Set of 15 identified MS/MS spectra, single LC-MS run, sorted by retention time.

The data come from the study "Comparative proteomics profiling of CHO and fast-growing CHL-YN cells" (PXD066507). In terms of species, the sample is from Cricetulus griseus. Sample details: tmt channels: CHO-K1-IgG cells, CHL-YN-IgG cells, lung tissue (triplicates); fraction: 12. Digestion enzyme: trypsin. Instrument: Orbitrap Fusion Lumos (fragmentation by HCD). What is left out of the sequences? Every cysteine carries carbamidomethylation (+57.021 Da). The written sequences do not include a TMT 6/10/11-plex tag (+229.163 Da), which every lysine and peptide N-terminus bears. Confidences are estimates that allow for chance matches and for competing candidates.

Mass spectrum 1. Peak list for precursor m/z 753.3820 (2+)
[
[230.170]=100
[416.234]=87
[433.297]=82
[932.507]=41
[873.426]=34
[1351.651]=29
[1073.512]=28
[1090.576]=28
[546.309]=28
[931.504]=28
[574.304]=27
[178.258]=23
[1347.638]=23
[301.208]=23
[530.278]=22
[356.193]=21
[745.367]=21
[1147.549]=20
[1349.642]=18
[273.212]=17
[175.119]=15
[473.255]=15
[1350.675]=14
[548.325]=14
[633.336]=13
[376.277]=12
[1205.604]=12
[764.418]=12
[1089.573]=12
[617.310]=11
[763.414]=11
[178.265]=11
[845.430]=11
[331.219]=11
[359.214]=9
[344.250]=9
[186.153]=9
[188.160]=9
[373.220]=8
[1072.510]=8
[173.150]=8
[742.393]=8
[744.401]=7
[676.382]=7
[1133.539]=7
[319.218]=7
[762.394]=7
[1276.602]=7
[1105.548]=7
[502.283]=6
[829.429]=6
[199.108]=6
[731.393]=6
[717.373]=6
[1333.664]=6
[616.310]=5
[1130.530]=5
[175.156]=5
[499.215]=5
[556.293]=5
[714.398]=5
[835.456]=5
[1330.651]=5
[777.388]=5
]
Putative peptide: EGNSQQPYPTR
Estimated probability: 0.99
Residues whose order the peaks leave open: P7-Y8, P9-T10
Labelled peaks: y1 +R = 175.119, y3 +PT = 373.220, y5 +PY = 633.336, y10 = 1147.549, b1 +E = 359.214, b2 +G = 416.234, b3 +N = 530.278, b4 +S = 617.310, b5 +Q = 745.367, b6 +Q = 873.426, b8 +PY = 1133.539, y3-NH3 = 356.193, y5-NH3 = 616.310, y9-H2O = 1072.510, y10-NH3 = 1130.530, a1 = 331.219, a3 = 502.283, a5 = 717.373, a6 = 845.430, a8 = 1105.548, tag ion = 230.170

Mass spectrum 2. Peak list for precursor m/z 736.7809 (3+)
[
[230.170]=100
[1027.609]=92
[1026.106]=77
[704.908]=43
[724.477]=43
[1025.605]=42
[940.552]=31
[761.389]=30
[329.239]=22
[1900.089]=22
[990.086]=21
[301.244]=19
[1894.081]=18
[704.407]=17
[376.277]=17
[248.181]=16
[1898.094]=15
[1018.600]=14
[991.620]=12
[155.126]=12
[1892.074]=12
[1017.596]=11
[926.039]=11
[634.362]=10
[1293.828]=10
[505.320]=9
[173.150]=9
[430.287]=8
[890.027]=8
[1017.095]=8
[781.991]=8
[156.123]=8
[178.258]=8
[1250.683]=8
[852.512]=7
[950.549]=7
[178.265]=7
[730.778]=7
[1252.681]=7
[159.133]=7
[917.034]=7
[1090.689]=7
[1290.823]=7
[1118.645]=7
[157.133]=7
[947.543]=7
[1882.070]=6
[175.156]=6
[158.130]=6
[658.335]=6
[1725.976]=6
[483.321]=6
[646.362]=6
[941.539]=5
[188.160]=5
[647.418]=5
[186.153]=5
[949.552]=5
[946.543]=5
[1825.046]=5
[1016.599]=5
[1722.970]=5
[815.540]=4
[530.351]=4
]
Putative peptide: VTSEDKVKEEK
Estimated probability: 0.99
Residues whose order the peaks leave open: S3-E4
Labelled peaks: y1 +K = 376.277, y2 +E = 505.320, y3 +E = 634.362, y4 +K = 991.620, y5 +V = 1090.689, y6++ +K = 724.477, y7++ +D = 781.991, y9++ +SE = 890.027, y10++ +T = 940.552, b1 +V = 329.239, b2 +T = 430.287, b4 +SE = 646.362, b5 +D = 761.389, b6 +K = 1118.645, b9++ +VKE = 852.512, b10++ +E = 917.034, a1 = 301.244, precursor-H2O+++ = 730.778, tag ion = 230.170

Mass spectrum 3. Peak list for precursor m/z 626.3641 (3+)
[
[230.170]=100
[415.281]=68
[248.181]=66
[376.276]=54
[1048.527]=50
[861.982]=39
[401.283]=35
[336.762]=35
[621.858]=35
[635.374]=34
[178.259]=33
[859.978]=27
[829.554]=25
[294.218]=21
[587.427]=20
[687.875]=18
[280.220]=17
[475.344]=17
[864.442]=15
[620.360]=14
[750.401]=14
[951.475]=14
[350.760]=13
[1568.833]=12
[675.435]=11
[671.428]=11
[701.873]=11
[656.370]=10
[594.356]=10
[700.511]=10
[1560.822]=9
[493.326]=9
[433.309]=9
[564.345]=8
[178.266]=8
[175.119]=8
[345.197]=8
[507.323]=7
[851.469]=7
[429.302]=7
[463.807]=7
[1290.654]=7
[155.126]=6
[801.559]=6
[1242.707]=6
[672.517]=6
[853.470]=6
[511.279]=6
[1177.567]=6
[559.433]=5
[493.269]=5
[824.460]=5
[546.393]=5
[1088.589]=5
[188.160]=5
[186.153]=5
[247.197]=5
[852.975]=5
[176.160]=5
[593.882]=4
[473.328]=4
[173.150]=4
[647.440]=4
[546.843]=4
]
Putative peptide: KIEPSNDCVK
Estimated probability: 0.99
Residues whose order the peaks leave open: none
Labelled peaks: y1 +K = 376.276, y2 +V = 475.344, y3 +C = 635.374, y4 +D = 750.401, y5 +N = 864.442, y6 +S = 951.475, y7 +P = 1048.527, y8 +E = 1177.567, y9 +I = 1290.654, b1 +K = 587.427, b1++ = 294.218, b2 +I = 700.511, b2++ = 350.760, b3 +E = 829.554, b3++ = 415.281, b4++ +P = 463.807, b5++ +S = 507.323, b6++ +N = 564.345, b7 +D = 1242.707, b7++ = 621.858, b8++ +C = 701.873, a1 = 559.433, a2 = 672.517, a3 = 801.559, precursor-H2O+++ = 620.360, tag ion = 230.170

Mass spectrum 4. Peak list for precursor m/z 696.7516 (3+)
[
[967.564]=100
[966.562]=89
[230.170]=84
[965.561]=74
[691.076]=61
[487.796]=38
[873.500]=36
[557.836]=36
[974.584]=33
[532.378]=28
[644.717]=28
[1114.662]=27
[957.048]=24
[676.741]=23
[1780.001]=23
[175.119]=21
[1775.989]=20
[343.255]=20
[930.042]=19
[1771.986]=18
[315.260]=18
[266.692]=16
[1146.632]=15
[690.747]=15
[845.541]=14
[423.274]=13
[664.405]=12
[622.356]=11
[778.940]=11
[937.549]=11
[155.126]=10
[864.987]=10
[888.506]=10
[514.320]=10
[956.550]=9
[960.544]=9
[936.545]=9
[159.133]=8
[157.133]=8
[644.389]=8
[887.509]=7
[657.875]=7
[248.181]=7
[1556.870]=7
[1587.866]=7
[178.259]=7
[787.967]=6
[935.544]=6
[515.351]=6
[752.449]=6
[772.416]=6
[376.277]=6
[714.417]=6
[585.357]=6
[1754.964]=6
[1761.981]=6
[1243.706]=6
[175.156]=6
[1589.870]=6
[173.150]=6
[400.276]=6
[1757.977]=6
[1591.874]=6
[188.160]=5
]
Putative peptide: IGNAKGDEALEKR
Estimated probability: 0.99
Residues whose order the peaks leave open: G6-D7
Labelled peaks: y1 +R = 175.119, y2 +K = 532.378, y2++ = 266.692, y5 +ALE = 845.541, y5++ = 423.274, y6 +E = 974.584, y6++ = 487.796, y8 +GD = 1146.632, y9++ +K = 752.449, y10++ +A = 787.967, y12++ +GN = 873.500, b1 +I = 343.255, b2 +G = 400.276, b3 +N = 514.320, b4 +A = 585.357, b7 +KGD = 1114.662, b7++ = 557.836, b8 +E = 1243.706, b8++ = 622.356, b9++ +A = 657.875, b10++ +L = 714.417, b11 +E = 1556.870, b11++ = 778.940, y2-NH3 = 515.351, y3-NH3 = 644.389, y12-NH3++ = 864.987, a1 = 315.260, precursor-H2O+++ = 690.747, precursor-NH3+++ = 691.076, tag ion = 230.170

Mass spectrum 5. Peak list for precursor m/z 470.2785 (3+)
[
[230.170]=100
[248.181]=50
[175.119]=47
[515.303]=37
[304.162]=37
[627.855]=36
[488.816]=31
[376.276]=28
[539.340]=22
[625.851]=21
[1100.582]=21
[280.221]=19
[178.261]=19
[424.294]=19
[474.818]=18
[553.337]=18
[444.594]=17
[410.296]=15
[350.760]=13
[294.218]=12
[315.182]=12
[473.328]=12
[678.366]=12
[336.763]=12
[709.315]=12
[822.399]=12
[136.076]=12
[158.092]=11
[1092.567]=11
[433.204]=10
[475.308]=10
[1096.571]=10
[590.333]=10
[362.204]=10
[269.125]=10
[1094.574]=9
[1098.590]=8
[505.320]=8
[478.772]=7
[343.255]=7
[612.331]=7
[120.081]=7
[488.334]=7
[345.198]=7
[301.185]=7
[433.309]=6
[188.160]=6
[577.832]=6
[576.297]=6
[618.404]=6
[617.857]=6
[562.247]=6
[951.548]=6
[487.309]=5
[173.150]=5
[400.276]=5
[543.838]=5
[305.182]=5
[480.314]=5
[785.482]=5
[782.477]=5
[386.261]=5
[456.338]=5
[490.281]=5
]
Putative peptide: KLFEEER
Estimated probability: 0.99
Residues whose order the peaks leave open: none
Labelled peaks: y1 +R = 175.119, y2 +E = 304.162, y3 +E = 433.204, y4 +E = 562.247, y5 +F = 709.315, y6 +L = 822.399, b1++ +K = 294.218, b2++ +L = 350.760, b3++ +F = 424.294, b4++ +E = 488.816, b5++ +E = 553.337, b6++ +E = 617.857, y1-NH3 = 158.092, F immonium = 120.081, tag ion = 230.170

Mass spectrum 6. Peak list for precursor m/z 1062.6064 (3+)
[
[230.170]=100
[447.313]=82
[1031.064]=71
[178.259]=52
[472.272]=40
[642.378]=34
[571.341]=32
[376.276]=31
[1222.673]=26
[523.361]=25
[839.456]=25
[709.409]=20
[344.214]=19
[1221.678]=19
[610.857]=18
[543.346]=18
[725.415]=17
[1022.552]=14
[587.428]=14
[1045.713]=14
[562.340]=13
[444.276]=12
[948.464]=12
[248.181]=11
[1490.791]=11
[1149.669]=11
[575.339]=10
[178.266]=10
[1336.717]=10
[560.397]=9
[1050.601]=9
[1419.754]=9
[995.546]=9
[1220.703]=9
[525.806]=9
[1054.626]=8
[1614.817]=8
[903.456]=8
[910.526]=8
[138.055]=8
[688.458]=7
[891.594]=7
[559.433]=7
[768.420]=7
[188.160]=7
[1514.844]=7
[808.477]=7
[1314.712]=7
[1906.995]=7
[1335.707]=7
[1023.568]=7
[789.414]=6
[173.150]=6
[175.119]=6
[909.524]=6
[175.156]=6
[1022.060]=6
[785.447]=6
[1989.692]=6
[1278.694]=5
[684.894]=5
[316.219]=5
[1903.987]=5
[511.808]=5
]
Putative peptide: KTCTTVAFTQVNSEDKGALAK
Estimated probability: 0.99
Residues whose order the peaks leave open: T2-T5, F8-D15
Labelled peaks: y1 +K = 376.276, y2 +A = 447.313, y3 +L = 560.397, y4++ +A = 316.219, y5 +G = 688.458, y6 +K = 1045.713, y6++ = 523.361, b1 +K = 587.428, b5 = 1050.601, b5++ = 525.806, b6 +V = 1149.669, b6++ = 575.339, b7 +A = 1220.703, b7++ = 610.857, a1 = 559.433, tag ion = 230.170

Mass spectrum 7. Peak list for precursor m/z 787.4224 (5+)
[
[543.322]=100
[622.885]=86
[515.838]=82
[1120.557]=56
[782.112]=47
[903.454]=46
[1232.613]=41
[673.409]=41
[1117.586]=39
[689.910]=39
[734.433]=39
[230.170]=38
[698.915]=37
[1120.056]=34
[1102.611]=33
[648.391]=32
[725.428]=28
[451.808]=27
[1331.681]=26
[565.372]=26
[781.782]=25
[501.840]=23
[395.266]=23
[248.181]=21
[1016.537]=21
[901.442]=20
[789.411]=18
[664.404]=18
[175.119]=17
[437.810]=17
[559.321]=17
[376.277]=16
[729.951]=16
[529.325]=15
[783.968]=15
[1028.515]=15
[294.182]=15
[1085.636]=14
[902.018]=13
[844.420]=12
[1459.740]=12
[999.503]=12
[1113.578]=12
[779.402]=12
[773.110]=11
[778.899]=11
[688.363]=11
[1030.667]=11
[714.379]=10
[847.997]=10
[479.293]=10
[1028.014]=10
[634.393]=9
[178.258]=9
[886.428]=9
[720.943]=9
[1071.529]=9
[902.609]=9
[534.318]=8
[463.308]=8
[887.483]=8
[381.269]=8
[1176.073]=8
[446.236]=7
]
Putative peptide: EKGPSQPLTAVQPSGPVNMEASRPEGGYFSK
Estimated probability: 0.99
Residues whose order the peaks leave open: E1-S5, P7-L8, P16-V17, A21-R23, P24-E25, G26-F29
Labelled peaks: y1 +K = 376.277, y2 +S = 463.308, y6 = 887.483, y8 +PE = 1113.578, y11++ +ASR = 714.379, y12++ +E = 778.899, y13++ +M = 844.420, y14++ +N = 901.442, y16++ +PV = 999.503, y17++ +G = 1028.014, y18++ +S = 1071.529, y19++ +P = 1120.056, b5++ = 479.293, b6 +Q = 1085.636, b6++ = 543.322, b8++ +PL = 648.391, b9++ +T = 698.915, b10++ +A = 734.433, b11++ +V = 783.968, b12++ +Q = 847.997, b6-H2O++ = 534.318, b9-H2O++ = 689.910, b10-H2O++ = 725.428, tag ion = 230.170, y12++ M+1 = 779.402, y17++ M+1 = 1028.515, y19++ M+1 = 1120.557
Another precursor seems to contribute: KTTLQVDTLNTELAAER, 3+, precursor 787.79. Ions: y1 = 175.119, y4 = 446.236, y5 = 559.321, y6 = 688.363, y7 = 789.411, b4 = 902.609, y8 = 903.454, y9 = 1016.537, b5 = 1030.667, y10 = 1117.586, y11 = 1232.613, y12 = 1331.681, y13 = 1459.740

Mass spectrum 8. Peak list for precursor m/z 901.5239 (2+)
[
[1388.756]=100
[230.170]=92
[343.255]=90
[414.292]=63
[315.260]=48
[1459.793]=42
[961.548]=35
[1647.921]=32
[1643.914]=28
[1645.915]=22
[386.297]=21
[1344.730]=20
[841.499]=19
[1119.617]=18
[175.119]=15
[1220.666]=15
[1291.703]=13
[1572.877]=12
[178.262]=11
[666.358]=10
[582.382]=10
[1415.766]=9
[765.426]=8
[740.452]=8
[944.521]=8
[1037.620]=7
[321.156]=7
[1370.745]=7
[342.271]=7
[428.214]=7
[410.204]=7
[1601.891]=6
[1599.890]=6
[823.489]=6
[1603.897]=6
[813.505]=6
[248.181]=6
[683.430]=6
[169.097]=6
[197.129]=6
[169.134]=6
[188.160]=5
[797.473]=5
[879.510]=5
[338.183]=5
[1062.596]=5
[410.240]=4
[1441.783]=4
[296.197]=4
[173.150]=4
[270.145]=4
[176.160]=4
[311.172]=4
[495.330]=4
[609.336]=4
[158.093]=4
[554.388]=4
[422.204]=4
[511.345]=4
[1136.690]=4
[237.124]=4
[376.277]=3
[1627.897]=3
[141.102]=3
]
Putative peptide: LAPATGTPVVGGLTYR
Estimated probability: 0.99
Residues whose order the peaks leave open: P8-V9, G12-T14
Labelled peaks: y1 +R = 175.119, y2 +Y = 338.183, y5 +GLT = 609.336, y6 +G = 666.358, y7 +V = 765.426, y9 +PV = 961.548, y10 +T = 1062.596, y11 +G = 1119.617, y12 +T = 1220.666, y13 +A = 1291.703, y14 +P = 1388.756, y15 +A = 1459.793, b1 +L = 343.255, b2 +A = 414.292, b3 +P = 511.345, b4 +A = 582.382, b5 +T = 683.430, b6 +G = 740.452, b7 +T = 841.499, b9 +PV = 1037.620, b10 +V = 1136.690, y1-NH3 = 158.093, y2-NH3 = 321.156, y3-NH3 = 422.204, y9-NH3 = 944.521, y14-H2O = 1370.745, y15-H2O = 1441.783, b7-H2O = 823.489, a1 = 315.260, a2 = 386.297, a4 = 554.388, a7 = 813.505, int(AP-CO) = 141.102, int(AP) = 169.097, int(PV-CO) = 169.134, int(PV) = 197.129, int(PAT) = 270.145, int(PVV) = 296.197, int(PVVGG) = 410.240, int(PATGT) = 428.214, tag ion = 230.170

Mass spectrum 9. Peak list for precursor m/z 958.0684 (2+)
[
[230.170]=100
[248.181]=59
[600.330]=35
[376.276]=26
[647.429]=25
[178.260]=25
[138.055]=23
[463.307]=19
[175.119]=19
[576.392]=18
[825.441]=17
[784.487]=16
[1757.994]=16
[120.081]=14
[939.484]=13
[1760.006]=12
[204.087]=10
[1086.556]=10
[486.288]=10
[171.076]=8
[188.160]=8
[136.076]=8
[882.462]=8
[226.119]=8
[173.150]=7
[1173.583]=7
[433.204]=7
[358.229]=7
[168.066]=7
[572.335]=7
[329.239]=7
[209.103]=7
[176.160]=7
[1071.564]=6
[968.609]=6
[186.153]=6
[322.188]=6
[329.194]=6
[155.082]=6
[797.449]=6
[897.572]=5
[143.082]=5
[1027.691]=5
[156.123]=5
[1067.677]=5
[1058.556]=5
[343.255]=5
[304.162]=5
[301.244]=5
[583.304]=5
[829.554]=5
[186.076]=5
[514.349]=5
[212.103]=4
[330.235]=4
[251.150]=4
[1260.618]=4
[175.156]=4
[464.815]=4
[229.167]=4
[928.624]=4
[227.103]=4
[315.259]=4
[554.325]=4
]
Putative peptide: LKEVVLQVDEER
Estimated probability: 0.90
Residues whose order the peaks leave open: K2-E3, L6-D9
Labelled peaks: y1 +R = 175.119, y2 +E = 304.162, y3 +E = 433.204, b1 +L = 343.255, b3 +KE = 829.554, b4 +V = 928.624, b5 +V = 1027.691, a1 = 315.259, tag ion = 230.170
Another precursor seems to contribute: QQNPQGGFSSTQDTVVALHALSK, 3+, precursor 957.85. Ions: y1 = 376.276, y2 = 463.307, b2 = 486.288, y3 = 576.392, b3 = 600.330, y4 = 647.429, y5 = 784.487, b5 = 825.441, b6 = 882.462, y6 = 897.572, b7 = 939.484, y7 = 968.609, y8 = 1067.677, b8 = 1086.556, b9 = 1173.583, b10 = 1260.618

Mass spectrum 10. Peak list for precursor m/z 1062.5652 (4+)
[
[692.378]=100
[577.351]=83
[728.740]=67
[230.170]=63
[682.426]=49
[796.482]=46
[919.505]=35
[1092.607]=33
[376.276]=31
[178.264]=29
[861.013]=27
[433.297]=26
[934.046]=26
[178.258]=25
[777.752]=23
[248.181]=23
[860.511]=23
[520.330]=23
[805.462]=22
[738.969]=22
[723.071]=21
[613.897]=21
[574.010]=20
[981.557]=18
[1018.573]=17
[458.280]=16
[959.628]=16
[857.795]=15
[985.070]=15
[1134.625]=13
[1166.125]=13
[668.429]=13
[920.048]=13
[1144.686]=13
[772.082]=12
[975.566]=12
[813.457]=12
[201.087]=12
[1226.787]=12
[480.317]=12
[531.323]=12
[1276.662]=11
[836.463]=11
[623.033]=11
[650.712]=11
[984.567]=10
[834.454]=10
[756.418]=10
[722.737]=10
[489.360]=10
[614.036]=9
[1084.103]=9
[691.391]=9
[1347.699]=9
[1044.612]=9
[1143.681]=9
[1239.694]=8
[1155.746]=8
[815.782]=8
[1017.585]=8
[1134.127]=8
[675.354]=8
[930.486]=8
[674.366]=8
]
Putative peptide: TIGTKPVAHIDQFTTDM(+15.99)LGSAELAEEVNLNGSGK
Estimated probability: 0.99
Residues whose order the peaks leave open: T1-K5, P6-V7, T15-D16, L18-G19, S20-E26, V27-L29
Labelled peaks: y1 +K = 376.276, y2 +G = 433.297, y3 +S = 520.330, y4 +G = 577.351, y5 +N = 691.391, y8 +VNL = 1017.585, b5 = 959.628, b5++ = 480.317, b7 +PV = 1155.746, b8 +A = 1226.787, b8++ = 613.897, b9++ +H = 682.426, b10++ +I = 738.969, b11++ +D = 796.482, b11+++ = 531.323, b12++ +Q = 860.511, b12+++ = 574.010, b13++ +F = 934.046, b13+++ = 623.033, b14++ +T = 984.567, b16++ +TD = 1092.607, b16+++ = 728.740, b17++ +M(+15.99) = 1166.125, b17+++ = 777.752, b19+++ +LG = 834.454, y5-NH3 = 674.366, b14-H2O++ = 975.566, b16-NH3++ = 1084.103, int(AE) = 201.087, tag ion = 230.170, b12++ M+1 = 861.013, b14++ M+1 = 985.070

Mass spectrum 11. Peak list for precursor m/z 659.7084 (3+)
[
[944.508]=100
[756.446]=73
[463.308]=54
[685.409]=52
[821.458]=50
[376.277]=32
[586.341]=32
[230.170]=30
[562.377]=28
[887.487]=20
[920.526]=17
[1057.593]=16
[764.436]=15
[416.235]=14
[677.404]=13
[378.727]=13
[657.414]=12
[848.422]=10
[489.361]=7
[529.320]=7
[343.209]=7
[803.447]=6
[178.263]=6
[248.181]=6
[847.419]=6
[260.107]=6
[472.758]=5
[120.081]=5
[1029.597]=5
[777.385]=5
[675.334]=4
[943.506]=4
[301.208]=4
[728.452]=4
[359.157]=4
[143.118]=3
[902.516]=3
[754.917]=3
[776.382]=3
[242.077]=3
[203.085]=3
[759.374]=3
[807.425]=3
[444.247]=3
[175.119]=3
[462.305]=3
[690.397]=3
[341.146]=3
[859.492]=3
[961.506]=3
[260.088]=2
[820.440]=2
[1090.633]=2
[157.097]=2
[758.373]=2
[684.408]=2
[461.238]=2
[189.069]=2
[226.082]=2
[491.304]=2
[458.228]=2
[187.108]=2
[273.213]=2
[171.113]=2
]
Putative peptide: ADIGVAMGIVGSDVSK
Estimated probability: 0.99
Residues whose order the peaks leave open: none
Labelled peaks: y1 +K = 376.277, y2 +S = 463.308, y3 +V = 562.377, y4 +D = 677.404, y5 +S = 764.436, y6 +G = 821.458, y7 +V = 920.526, y9 +GI = 1090.633, b1 +A = 301.208, b2 +D = 416.235, b3 +I = 529.320, b4 +G = 586.341, b5 +V = 685.409, b6 +A = 756.446, b7 +M = 887.487, b8 +G = 944.508, b9 +I = 1057.593, y6-H2O = 803.447, y7-H2O = 902.516, a1 = 273.213, a5 = 657.414, a6 = 728.452, a7 = 859.492, a9 = 1029.597, int(IG-CO) = 143.118, int(GV) = 157.097, int(IG) = 171.113, int(VS) = 187.108, int(MG) = 189.069, int(AM) = 203.085, int(GSD-H2O) = 242.077, int(GSD) = 260.088, int(AMG) = 260.107, int(VGSD) = 359.157, tag ion = 230.170

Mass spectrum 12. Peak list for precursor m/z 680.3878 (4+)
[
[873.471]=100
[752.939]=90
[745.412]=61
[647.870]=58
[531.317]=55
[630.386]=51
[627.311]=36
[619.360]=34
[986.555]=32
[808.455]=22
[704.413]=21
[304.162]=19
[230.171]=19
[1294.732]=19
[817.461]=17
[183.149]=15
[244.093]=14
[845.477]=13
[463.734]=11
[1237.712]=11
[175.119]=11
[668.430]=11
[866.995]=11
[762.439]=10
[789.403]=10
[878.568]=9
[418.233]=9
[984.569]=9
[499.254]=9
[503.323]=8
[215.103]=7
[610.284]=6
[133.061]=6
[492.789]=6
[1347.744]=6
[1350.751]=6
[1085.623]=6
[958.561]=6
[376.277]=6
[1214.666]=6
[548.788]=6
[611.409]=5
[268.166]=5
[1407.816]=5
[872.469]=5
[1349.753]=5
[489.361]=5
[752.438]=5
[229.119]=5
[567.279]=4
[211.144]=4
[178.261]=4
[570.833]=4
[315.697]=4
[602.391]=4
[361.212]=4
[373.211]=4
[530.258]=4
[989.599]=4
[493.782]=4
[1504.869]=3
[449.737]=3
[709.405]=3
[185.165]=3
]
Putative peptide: MGLVDQLVEPLGPGVKPPEER
Estimated probability: 0.99
Residues whose order the peaks leave open: G14-V15, P18-E19
Labelled peaks: y1 +R = 175.119, y2 +E = 304.162, y4 +PE = 530.258, y5 +P = 627.311, y6 +K = 984.569, y6++ = 492.789, y8++ +GV = 570.833, y9 +P = 1237.712, y9++ = 619.360, y10 +G = 1294.732, y10++ = 647.870, y11 +L = 1407.816, y11++ = 704.413, y12 +P = 1504.869, y12++ = 752.939, y13++ +E = 817.461, y14++ +V = 866.995, b1 +M = 361.212, b2 +G = 418.233, b3 +L = 531.317, b4 +V = 630.386, b5 +D = 745.412, b6 +Q = 873.471, b7 +L = 986.555, b8 +V = 1085.623, b9 +E = 1214.666, y5-NH3 = 610.284, y13-H2O++ = 808.455, a3 = 503.323, a4 = 602.391, a6 = 845.477, a7 = 958.561, int(PL-CO) = 183.149, int(PL) = 211.144, int(VD) = 215.103, int(VE) = 229.119, int(DQ) = 244.093, int(PLG) = 268.166, int(PGVK) = 611.409, tag ion = 230.171

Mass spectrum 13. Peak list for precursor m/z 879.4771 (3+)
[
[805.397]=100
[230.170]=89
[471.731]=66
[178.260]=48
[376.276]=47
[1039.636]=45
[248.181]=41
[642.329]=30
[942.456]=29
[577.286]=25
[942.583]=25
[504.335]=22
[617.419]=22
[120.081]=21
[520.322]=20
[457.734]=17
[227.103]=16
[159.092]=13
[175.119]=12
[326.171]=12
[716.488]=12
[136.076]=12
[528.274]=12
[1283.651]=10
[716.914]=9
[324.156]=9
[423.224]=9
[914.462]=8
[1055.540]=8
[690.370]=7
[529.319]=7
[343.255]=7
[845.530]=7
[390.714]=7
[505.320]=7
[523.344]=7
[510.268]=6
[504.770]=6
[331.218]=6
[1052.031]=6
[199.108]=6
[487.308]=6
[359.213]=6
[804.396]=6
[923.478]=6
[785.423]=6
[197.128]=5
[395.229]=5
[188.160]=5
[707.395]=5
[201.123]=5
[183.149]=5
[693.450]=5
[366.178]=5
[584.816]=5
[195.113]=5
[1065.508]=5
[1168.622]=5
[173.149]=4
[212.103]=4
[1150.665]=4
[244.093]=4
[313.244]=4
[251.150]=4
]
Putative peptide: TMDIDHILDWQPPEVIQK
Estimated probability: 0.99
Residues whose order the peaks leave open: M2-D3, W10-Q11
Labelled peaks: y1 +K = 376.276, y2 +Q = 504.335, y3 +I = 617.419, y4 +V = 716.488, y5 +E = 845.530, y6 +P = 942.583, y7 +P = 1039.636, y7++ = 520.322, b1 +T = 331.218, b3 +MD = 577.286, b4 +I = 690.370, b5 +D = 805.397, b6 +H = 942.456, b6++ = 471.731, b7 +I = 1055.540, b7++ = 528.274, b8 +L = 1168.622, b8++ = 584.816, b9 +D = 1283.651, b9++ = 642.329, y2-NH3 = 487.308, y8-NH3 = 1150.665, a6 = 914.462, int(PP) = 195.113, int(PE-CO) = 199.108, int(PE) = 227.103, int(HI) = 251.150, int(PPE) = 324.156, int(PEV) = 326.171, int(IDH) = 366.178, int(PPEV) = 423.224, W immonium = 159.092, tag ion = 230.170

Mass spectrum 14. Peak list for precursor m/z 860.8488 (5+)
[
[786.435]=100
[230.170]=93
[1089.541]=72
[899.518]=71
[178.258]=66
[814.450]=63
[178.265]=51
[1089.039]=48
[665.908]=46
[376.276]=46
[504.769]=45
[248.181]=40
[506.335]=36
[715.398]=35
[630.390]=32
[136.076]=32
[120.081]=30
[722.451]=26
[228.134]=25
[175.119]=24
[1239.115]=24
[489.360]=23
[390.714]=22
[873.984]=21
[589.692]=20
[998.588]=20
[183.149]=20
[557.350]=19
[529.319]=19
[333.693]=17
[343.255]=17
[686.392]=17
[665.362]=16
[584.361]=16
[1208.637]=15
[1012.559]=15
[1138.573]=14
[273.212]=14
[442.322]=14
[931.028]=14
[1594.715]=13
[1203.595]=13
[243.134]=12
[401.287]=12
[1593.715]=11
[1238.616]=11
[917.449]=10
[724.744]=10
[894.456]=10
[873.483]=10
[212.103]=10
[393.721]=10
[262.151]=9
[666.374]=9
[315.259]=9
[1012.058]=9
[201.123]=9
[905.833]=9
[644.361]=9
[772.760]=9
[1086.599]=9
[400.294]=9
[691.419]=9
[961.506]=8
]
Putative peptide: VEWAALVQAADTLNLAEVPKEPTEGYEHDETFLR
Estimated probability: 0.90
Residues whose order the peaks leave open: V1-W3, Q8-L15, A16-E17, P19-E21, P22-E27, H28-D29, E30-L33
Labelled peaks: y1 +R = 175.119, y5 = 665.362, y7 +HD = 917.449, y13 = 1593.715, y16++ +PKE = 1089.039, y17++ +V = 1138.573, y19++ +AE = 1238.616, b3 +VEW = 644.361, b4 +A = 715.398, b5 +A = 786.435, b6 +L = 899.518, b7 +V = 998.588, int(PKE) = 584.361, F immonium = 120.081, Y immonium = 136.076, tag ion = 230.170, y16++ M+1 = 1089.541, y19++ M+1 = 1239.115, y13 M+1 = 1594.715

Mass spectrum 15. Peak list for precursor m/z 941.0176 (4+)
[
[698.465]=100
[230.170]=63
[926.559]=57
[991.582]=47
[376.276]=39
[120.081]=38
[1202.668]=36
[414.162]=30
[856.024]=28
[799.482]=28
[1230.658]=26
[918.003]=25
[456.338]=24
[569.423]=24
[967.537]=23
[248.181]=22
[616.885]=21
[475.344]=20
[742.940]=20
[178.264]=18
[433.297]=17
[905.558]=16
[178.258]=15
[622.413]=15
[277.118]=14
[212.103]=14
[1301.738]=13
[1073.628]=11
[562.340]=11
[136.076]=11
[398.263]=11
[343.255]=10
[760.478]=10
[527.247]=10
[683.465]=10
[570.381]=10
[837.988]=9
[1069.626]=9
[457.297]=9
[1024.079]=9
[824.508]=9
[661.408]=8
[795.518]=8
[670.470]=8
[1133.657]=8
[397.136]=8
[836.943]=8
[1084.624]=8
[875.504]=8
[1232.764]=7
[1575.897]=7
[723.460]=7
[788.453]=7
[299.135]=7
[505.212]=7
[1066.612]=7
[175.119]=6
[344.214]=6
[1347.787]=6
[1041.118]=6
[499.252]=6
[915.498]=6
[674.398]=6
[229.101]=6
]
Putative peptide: LLLEPMFEVPNSDIVCVEVDKDVVEGK
Estimated probability: 0.99
Residues whose order the peaks leave open: P10-D13, E18-V19
Labelled peaks: y1 +K = 376.276, y2 +G = 433.297, y3 +E = 562.340, y4 +V = 661.408, y5 +V = 760.478, y6 +D = 875.504, y7 +K = 1232.764, y7++ = 616.885, y8 +D = 1347.787, y8++ = 674.398, y10 +EV = 1575.897, y10++ = 788.453, y11++ +V = 837.988, y12++ +C = 918.003, y13++ +V = 967.537, y14++ +I = 1024.079, y18++ = 1230.658, b1 +L = 343.255, b2 +L = 456.338, b3 +L = 569.423, b4 +E = 698.465, b5 +P = 795.518, b6 +M = 926.559, b7 +F = 1073.628, b8 +E = 1202.668, b9 +V = 1301.738, a4 = 670.470, int(PN) = 212.103, int(PM) = 229.101, int(FE) = 277.118, int(PNS) = 299.135, int(PNSD) = 414.162, int(EPMF) = 505.212, int(PNSDI) = 527.247, F immonium = 120.081, tag ion = 230.170